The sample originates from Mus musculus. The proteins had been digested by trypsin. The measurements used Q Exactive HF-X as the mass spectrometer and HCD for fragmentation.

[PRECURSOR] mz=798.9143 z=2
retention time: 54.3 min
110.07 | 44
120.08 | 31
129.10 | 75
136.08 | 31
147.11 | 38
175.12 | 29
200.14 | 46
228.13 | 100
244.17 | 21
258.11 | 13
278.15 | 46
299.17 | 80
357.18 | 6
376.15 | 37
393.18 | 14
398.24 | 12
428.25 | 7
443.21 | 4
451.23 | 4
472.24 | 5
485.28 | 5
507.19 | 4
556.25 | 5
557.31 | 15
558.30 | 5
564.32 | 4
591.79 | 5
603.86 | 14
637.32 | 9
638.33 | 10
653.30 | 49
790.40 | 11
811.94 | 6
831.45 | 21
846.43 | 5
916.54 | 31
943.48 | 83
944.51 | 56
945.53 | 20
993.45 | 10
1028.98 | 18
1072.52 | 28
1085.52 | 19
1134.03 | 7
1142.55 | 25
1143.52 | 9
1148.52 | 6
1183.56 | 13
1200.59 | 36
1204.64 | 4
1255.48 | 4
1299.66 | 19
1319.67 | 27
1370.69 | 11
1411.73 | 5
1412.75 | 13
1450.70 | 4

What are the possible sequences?
NRVFISNIPYDMK
Reliability: very strong, 98%
Runners-up: none in contention

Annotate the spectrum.
129.10 is y1-H2O, 653.30 is y5, 278.15 is y2, 147.11 is y1, 376.15 is y3-NH3, 136.08 is imm Y, 120.08 is imm F, 1319.67 is b11, 831.45 is b7, 393.18 is y3, 790.40 is p-NH3++, 428.25 is int. ISNI, 507.19 is int. PYDM, 1204.64 is b10

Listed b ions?
b7, b10 and b11.